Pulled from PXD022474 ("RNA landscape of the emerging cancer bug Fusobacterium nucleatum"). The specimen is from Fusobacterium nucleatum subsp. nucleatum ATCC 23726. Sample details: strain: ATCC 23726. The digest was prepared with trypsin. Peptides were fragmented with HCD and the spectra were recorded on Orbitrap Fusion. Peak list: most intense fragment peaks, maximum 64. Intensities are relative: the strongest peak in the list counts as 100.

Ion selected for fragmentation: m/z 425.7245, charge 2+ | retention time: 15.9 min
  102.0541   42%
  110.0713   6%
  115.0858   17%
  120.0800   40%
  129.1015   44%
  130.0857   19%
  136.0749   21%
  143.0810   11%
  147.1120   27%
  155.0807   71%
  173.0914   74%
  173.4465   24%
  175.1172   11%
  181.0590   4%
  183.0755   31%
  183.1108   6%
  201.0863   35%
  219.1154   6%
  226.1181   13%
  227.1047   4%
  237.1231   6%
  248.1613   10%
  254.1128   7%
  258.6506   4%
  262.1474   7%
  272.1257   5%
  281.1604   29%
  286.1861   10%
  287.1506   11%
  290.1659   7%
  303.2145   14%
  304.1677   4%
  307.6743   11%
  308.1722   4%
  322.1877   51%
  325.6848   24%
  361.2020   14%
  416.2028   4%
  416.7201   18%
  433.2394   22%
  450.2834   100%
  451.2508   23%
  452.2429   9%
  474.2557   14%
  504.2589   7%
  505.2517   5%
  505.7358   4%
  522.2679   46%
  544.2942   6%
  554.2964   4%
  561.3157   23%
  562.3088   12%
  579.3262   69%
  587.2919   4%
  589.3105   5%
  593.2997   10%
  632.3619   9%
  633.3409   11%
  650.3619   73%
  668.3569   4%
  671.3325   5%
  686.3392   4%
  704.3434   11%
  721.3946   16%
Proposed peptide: EAAEFRK [confident, 99%]
Modifications: none | Molecular formula: C37H59N11O12 | Calculated monoisotopic mass: 849.4345 Da | Precursor mass error: -0.0 ppm | Matched intensity: 64% | Bonds covered: 6 of 6 | From protein: Small ribosomal subunit protein uS2 (rpsB, Q8RIH7) | Species: Fusobacterium nucleatum | Residues the ladder does not order: none
Annotation: 450.2834: y3, 173.0914: a2, 650.3619: y5, 579.3262: y4, 129.1015: y1-H2O, 102.0541: a1, 120.0800: imm(F), 201.0863: b2, 183.0755: b2-H2O, 281.1604: y4-H2O++, 147.1120: y1, 325.6848: y5++, 561.3157: y4-H2O, 130.0857: y1-NH3, 416.7201: parent-H2O++, 115.0858: internal-AA-CO, 721.3946: y6, 303.2145: y2, 361.2020: y6++, 562.3088: y4-NH3, 633.3409: y5-NH3, 143.0810: internal-AA, 704.3434: b6, 286.1861: y2-NH3, 632.3619: y5-H2O, 290.1659: y4++, 254.1128: b3-H2O, 504.2589: internal-AEFR, 272.1257: b3